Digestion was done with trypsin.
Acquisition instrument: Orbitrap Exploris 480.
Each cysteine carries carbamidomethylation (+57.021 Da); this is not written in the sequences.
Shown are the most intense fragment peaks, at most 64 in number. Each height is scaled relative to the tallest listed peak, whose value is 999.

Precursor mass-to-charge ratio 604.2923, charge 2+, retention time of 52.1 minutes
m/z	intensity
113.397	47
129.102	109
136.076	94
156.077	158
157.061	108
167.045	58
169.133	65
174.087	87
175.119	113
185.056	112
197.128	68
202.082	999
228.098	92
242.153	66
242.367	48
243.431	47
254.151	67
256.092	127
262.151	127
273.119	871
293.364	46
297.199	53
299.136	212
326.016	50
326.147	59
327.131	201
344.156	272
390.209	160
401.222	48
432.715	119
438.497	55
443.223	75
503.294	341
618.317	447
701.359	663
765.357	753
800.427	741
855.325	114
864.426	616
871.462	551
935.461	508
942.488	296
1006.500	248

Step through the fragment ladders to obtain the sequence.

A neutral mass of 1206.570 Da follows from the precursor at m/z 604.2923 with charge 2+.

With water plus a proton (19.018) as the starting point, the y ladder from the C-terminus reads:
y1 175.119: +156.101 = R
y2 262.151: +87.032 = S
y3 390.209: +128.058 = Q
y4 503.294: +113.085 = L/I
y5 618.317: +115.023 = D
y6 765.357: +147.040 = M(+15.99)
y7 864.426: +99.069 = V
y8 935.461: +71.035 = A
y9 1006.500: +71.039 = A
The last y ion falls 201.08 short of MH+, which corresponds to maybe N + S; order not shown

b series (read from the N-terminus; start 1.007, a proton):
b2 202.082: +201.075 = maybe N + S; order not shown
b3 273.119: +71.037 = A
b4 344.156: +71.037 = A
b5 443.223: +99.067 = V

These singly charged ions give only part of the sequence: [201.075 Da]AAVM[Oxidation]DLQSR. Read L as L or I.

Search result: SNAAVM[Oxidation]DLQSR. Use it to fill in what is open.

SN accounts for the 201.075 gap (calc. 201.075).
The whole peptide comes to 1206.566 Da, against 1206.570 measured.

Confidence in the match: very high
Fragment annotation: 174.09 = a2, 175.12 = y1, 185.06 = b2-17, 202.08 = b2, 256.09 = b3-17, 262.15 = y2, 273.12 = b3, 326.15 = b4-18, 327.13 = b4-17, 344.16 = b4, 390.21 = y3, 432.72 = y7^2, 443.22 = b5, 503.29 = y4, 618.32 = y5, 701.36 = y6-64, 765.36 = y6, 800.43 = y7-64, 864.43 = y7, 871.46 = y8-64, 935.46 = y8, 1006.50 = y9